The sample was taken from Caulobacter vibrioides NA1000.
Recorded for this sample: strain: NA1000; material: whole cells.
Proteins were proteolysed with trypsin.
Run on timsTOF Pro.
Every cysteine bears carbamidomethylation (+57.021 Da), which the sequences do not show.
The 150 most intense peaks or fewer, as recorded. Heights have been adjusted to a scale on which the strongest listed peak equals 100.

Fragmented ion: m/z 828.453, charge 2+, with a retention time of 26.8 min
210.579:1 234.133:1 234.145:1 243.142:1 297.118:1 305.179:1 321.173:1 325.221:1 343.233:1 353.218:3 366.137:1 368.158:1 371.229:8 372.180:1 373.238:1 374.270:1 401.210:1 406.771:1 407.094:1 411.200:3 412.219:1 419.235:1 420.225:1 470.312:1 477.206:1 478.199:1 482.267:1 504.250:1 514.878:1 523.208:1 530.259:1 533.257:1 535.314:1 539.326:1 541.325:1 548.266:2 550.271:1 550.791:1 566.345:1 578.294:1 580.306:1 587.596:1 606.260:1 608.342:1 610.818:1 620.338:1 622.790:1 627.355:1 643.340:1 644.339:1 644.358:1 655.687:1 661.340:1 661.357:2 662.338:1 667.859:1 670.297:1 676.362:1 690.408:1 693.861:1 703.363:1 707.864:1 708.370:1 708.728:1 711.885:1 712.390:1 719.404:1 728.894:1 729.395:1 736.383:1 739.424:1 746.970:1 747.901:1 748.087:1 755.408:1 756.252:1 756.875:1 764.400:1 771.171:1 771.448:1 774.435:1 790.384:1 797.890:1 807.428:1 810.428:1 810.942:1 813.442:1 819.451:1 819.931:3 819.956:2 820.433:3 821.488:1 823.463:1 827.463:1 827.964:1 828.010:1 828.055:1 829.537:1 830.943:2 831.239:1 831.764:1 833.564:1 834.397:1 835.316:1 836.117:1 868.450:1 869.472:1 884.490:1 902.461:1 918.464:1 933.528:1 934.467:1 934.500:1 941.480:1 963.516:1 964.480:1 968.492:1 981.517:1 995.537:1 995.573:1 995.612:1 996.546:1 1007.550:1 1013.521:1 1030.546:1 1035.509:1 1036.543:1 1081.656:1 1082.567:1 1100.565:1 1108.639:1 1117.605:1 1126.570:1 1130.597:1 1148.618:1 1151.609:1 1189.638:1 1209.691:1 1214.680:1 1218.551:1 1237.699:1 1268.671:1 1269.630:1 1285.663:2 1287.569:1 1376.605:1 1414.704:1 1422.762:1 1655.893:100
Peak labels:
m/z 234.145: y2 +SK
m/z 305.179: y3 +A
m/z 548.266: y5 +EN
m/z 661.357: y6 +L
m/z 774.435: y7 +I
m/z 1030.546: y9 +QQ
m/z 1117.605: y10 +S
m/z 1285.663: y12 +PA
m/z 643.340: y12²⁺
m/z 1414.704: y13 +E
m/z 707.864: y13²⁺
m/z 764.400: y14²⁺ +L
m/z 371.229: b3 +KLE
m/z 539.326: b5 +PA
m/z 995.537: b9
m/z 1108.639: b10 +L
m/z 1237.699: b11 +E
m/z 676.362: b12²⁺ +N
m/z 1422.762: b13 +A
m/z 711.885: b13²⁺
m/z 755.408: b14²⁺ +S
m/z 401.210: y4-H2O
m/z 530.259: y5-H2O
m/z 884.490: y8-H2O
m/z 1013.521: y9-NH3
m/z 1100.565: y10-NH3
m/z 550.791: y10-NH3²⁺
m/z 1268.671: y12-NH3
m/z 353.218: b3-H2O
m/z 608.342: b6-H2O
m/z 610.818: b11-NH3²⁺
m/z 667.859: b12-NH3²⁺
m/z 703.363: b13-NH3²⁺
m/z 343.233: a3
m/z 819.451: precursor-H2O²⁺
m/z 819.931: precursor-NH3²⁺
m/z 1655.893: precursor
m/z 819.956: precursor-H2O²⁺+i
m/z 820.433: precursor-NH3²⁺+i
Likeliest peptide: KLEPASQQILENASK, 90%
Modifications: none
Molecular formula: C71H122N20O25
Neutral mass: 1654.891 Da
Residues the ladder does not order: P4-A5